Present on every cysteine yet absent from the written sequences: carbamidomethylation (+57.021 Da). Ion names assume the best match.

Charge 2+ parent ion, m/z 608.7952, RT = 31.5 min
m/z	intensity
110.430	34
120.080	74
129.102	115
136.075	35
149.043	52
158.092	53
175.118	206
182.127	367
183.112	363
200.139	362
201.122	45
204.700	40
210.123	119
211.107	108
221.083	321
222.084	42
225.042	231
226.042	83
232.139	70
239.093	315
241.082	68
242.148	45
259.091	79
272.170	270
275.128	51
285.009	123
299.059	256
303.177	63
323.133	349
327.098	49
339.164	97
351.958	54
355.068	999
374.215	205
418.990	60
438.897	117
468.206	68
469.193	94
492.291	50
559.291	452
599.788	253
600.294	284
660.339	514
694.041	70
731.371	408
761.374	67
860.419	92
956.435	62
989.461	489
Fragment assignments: {"y1-17": 158.092, "y1": 175.118, "a2": 200.139, "b2-18": 210.123, "b2-17": 211.107, "y2": 232.139, "internal EE-18": 241.082, "internal EE": 259.091, "y3": 303.177, "b3-18": 339.164, "y4": 374.215, "b4-18": 468.206, "b4-17": 469.193, "y6": 559.291, "prec-18^2": 599.788, "prec-18^2 13C": 600.294, "y7": 660.339, "y8": 731.371, "y9": 860.419, "y10": 989.461}
Best candidate: QVEEATGQAAGR (prob. 0.99)
Precursor error: -7.0 ppm
Explained intensity: 46%
Bonds covered: 9 of 11
Protein match: Rho GTPase-activating protein 36 (ARHGAP36, Q6ZRI8)

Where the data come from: The biological material was derived from Homo sapiens. For these spectra the fragmentation method was HCD.